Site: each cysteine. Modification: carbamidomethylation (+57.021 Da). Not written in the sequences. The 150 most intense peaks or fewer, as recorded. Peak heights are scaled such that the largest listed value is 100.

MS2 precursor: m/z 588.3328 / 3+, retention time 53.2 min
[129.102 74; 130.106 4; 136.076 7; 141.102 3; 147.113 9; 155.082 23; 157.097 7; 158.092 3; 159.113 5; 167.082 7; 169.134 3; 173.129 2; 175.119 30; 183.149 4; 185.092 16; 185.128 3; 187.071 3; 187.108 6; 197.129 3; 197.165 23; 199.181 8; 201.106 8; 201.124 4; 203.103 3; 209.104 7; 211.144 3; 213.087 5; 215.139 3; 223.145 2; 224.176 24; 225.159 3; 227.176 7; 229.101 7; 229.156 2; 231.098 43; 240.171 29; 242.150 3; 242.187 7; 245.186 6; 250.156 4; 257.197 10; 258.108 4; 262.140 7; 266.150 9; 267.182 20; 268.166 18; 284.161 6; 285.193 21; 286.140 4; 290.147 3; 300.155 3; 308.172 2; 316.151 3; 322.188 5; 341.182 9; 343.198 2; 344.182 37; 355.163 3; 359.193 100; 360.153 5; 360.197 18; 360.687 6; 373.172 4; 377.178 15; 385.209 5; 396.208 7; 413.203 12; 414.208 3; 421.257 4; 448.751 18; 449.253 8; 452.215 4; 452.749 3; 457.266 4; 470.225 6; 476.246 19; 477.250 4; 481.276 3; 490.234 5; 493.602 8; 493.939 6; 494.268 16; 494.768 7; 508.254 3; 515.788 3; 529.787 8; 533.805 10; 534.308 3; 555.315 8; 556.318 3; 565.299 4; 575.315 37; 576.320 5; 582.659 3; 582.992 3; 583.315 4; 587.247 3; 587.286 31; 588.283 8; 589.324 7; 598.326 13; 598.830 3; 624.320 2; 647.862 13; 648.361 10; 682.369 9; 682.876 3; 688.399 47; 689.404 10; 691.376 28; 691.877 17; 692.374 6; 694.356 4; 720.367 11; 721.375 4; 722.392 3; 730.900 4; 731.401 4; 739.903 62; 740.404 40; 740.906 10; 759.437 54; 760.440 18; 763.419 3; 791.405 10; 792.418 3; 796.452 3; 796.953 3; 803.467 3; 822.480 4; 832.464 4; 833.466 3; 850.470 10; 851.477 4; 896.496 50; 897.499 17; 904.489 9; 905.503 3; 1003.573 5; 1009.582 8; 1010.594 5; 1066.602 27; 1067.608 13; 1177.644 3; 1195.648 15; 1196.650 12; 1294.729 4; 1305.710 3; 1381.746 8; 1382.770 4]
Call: [+43.0058]-KLPSVEGLHAIVVSDR 0.99
Mods: carbamylation on the N-terminus
Chemical formula: C77H131N23O24
Precursor error: +1.6 ppm
Matched intensity: 57%
Neutral mass: 1761.977 Da
Fragment matches:
175.12,y(1)
290.15,y(2)
377.18,y(3)
476.25,y(4)
575.32,y(5)
688.40,y(6)
759.44,y(7)
896.50,y(8)
448.75,y(8)²⁺
1009.58,y(9)
1066.60,y(10)
533.81,y(10)²⁺
1195.65,y(11)
598.33,y(11)²⁺
647.86,y(12)²⁺
1381.75,y(13)
691.38,y(13)²⁺
739.90,y(14)²⁺
493.60,y(14)³⁺
796.45,y(15)²⁺
285.19,b(2)
158.09,y(1)-NH3
360.15,y(3)-NH3
1177.64,y(11)-H2O
682.37,y(13)-H2O²⁺
730.90,y(14)-H2O²⁺
267.18,b(2)-H2O
268.17,b(2)-NH3
850.47,b(8)-NH3
494.27,b(9)-NH3²⁺
529.79,b(10)-NH3²⁺
257.20,a(2)
582.66,p-NH3³⁺
157.10,PS-CO internal
159.11,SV-CO internal
167.08,PS-H2O internal
183.15,LP-CO internal
185.09,PS internal
185.13,AI internal
187.07,EG internal
187.11,SV internal
209.10,HA internal
211.14,LP internal
266.15,PSV-H2O internal
284.16,PSV internal
286.14,VEG internal
300.16,EGL internal
308.17,GLH internal
316.15,SVE internal
322.19,LHA internal
373.17,SVEG internal
413.20,PSVE internal
421.26,HAIV internal
470.23,PSVEG internal
414.21,PSVE internal isotope
449.25,y(8)²⁺ isotope
477.25,y(4) isotope
493.94,y(14)³⁺ isotope
494.77,b(9)-NH3²⁺ isotope
534.31,y(10)²⁺ isotope
576.32,y(5) isotope
582.99,p-NH3³⁺ isotope
598.83,y(11)²⁺ isotope
648.36,y(12)²⁺ isotope
682.88,y(13)-H2O²⁺ isotope
689.40,y(6) isotope
691.88,y(13)²⁺ isotope
692.37,y(13)²⁺ 2nd isotope
731.40,y(14)-H2O²⁺ isotope
740.40,y(14)²⁺ isotope
740.91,y(14)²⁺ 2nd isotope
760.44,y(7) isotope
796.95,y(15)²⁺ isotope
851.48,b(8)-NH3 isotope
897.50,y(8) isotope
1010.59,y(9) isotope
1067.61,y(10) isotope
1196.65,y(11) isotope

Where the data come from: The biological material was derived from Homo sapiens. Sample details: clinical group: histologically normal; time: adult; material: monocytes; extract: basic reversed-phase peptide fractionation; method: basic reversed-phase fractionation, LTQ Orbitrap Elite; fraction: 19. The sample was digested using trypsin. Fragmented by HCD.